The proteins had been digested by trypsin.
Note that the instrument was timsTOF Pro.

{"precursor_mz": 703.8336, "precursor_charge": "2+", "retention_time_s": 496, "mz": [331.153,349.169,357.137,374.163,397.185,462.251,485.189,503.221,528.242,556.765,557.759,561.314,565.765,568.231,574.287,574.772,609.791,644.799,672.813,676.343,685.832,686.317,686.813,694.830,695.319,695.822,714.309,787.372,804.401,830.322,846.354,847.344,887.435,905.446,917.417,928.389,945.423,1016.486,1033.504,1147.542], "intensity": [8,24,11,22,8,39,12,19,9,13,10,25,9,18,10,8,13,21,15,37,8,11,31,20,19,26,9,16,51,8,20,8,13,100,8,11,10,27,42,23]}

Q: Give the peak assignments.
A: {"y3 +DSK": 349.169, "y4 +I": 462.251, "y5 +V": 561.314, "y6 +D": 676.343, "y7 +Q": 804.401, "y8 +T": 905.446, "y9 +Q": 1033.504, "y10 +N": 1147.542, "y11^2+ +A": 609.791, "b4": 374.163, "b8": 846.354, "b9 +V": 945.423, "y3-H2O": 331.153, "y7-NH3": 787.372, "y8-H2O": 887.435, "y9-NH3": 1016.486, "y10-NH3^2+": 565.765, "y12-NH3^2+": 644.799, "b4-NH3": 357.137, "b5-NH3": 485.189, "b9-NH3": 928.389, "a9": 917.417, "precursor-H2O^2+": 694.830, "precursor-NH3^2+": 695.319, "precursor-NH3^2+ isotope": 695.822}

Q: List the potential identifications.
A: TSANQTQDVIDSK
P(correct): 99%
Not ruled out: none close

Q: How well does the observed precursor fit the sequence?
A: By calculation the m/z is 703.8415, which means an error of -11.3 ppm.

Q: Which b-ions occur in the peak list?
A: b4, b8 and b9.